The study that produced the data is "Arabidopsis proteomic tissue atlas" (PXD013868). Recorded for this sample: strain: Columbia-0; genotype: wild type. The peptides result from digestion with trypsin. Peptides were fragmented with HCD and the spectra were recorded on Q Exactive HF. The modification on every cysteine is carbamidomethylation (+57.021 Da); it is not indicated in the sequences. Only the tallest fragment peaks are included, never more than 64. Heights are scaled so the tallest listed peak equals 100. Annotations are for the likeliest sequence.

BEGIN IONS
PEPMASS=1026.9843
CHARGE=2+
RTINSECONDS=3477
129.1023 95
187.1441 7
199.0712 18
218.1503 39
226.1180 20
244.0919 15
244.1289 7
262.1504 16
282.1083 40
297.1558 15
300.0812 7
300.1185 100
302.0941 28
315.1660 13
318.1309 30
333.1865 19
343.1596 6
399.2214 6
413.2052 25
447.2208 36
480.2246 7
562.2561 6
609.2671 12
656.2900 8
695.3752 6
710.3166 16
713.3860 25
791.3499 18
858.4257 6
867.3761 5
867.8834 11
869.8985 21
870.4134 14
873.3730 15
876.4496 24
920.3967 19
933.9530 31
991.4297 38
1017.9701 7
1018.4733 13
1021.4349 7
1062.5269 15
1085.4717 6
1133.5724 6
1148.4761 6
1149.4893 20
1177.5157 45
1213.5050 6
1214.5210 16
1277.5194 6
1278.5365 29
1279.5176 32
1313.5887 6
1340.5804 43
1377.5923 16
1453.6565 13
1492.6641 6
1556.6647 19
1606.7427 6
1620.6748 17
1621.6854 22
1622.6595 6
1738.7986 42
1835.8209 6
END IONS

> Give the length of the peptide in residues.
The peptide is 19 residues long.

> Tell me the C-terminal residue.
Lysine, i.e. K.

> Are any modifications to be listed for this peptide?
No, none to report.

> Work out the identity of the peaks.
218.15 [y2 +AK]; 447.22 [y5 +GGD]; 791.35 [y8 +TQD]; 920.40 [y9 +E]; 991.43 [y10 +A]; 1177.52 [y11 +W]; 1340.58 [y12 +Y]; 1453.66 [y13 +L]; 1738.80 [y16 +PST]; 869.90 [y16^2+]; 933.95 [y17^2+ +K]; 315.17 [b3 +ADK]; 713.39 [b7]; 876.45 [b8 +Y]; 1062.53 [b9 +W]; 1133.57 [b10 +A]; 1606.74 [b14]; 1835.82 [b17 +GGD]; 129.10 [y1-H2O]; 297.16 [b3-H2O]; 695.38 [b7-H2O]; 1017.97 [precursor-H2O^2+]; 1018.47 [precursor-NH3^2+]; 244.09 [internal GDA]

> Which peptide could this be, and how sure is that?
1. ADKPSTLYWAETQDGGDAK | 90%